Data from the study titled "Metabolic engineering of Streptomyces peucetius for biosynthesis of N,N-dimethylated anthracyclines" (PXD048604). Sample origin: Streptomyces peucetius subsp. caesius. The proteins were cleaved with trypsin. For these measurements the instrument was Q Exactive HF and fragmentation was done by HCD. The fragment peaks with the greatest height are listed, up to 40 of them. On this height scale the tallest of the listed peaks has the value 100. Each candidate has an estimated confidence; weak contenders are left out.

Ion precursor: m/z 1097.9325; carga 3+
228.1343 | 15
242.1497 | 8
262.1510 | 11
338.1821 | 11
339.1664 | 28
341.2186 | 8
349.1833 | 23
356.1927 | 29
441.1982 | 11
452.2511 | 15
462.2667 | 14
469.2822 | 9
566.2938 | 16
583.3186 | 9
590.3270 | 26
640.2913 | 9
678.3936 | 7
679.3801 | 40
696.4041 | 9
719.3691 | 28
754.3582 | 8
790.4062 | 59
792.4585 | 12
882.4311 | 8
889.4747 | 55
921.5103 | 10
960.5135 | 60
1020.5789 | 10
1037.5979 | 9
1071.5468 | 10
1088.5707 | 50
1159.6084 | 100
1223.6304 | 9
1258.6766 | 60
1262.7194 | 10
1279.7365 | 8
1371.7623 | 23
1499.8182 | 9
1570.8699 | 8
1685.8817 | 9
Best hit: QVQLNILEVKNPETDAQLVAQAVAEQLSSR (prob. 0.90)
PTMs: none | Calculated monoisotopic mass: 3290.7470 Da | Mass error: +8.7 ppm | Explained intensity: 95% | Backbone bonds with an ion: 22 of 29 | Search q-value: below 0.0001
Interpreted peaks:
228.1343 | 15 b2
242.1497 | 8 QL internal
262.1510 | 11 y2
338.1821 | 11 b3-H2O
339.1664 | 28 b3-NH3
341.2186 | 8 VQL internal
349.1833 | 23 y3
356.1927 | 29 b3
441.1982 | 11 none
452.2511 | 15 b4-NH3
462.2667 | 14 y4
469.2822 | 9 b4
566.2938 | 16 b5-NH3
583.3186 | 9 b5
590.3270 | 26 y5
640.2913 | 9 none
678.3936 | 7 b6-H2O
679.3801 | 40 b6-NH3
696.4041 | 9 b6
719.3691 | 28 y6
754.3582 | 8 none
790.4062 | 59 y7
792.4585 | 12 b7-NH3
882.4311 | 8 none
889.4747 | 55 y8
921.5103 | 10 b8-NH3
960.5135 | 60 y9
1020.5789 | 10 b9-NH3
1037.5979 | 9 b9
1071.5468 | 10 y10-NH3
1088.5707 | 50 y10
1159.6084 | 100 y11
1223.6304 | 9 none
1258.6766 | 60 y12
1262.7194 | 10 b11-NH3
1279.7365 | 8 b11
1371.7623 | 23 y13
1499.8182 | 9 y14
1570.8699 | 8 y15
1685.8817 | 9 y16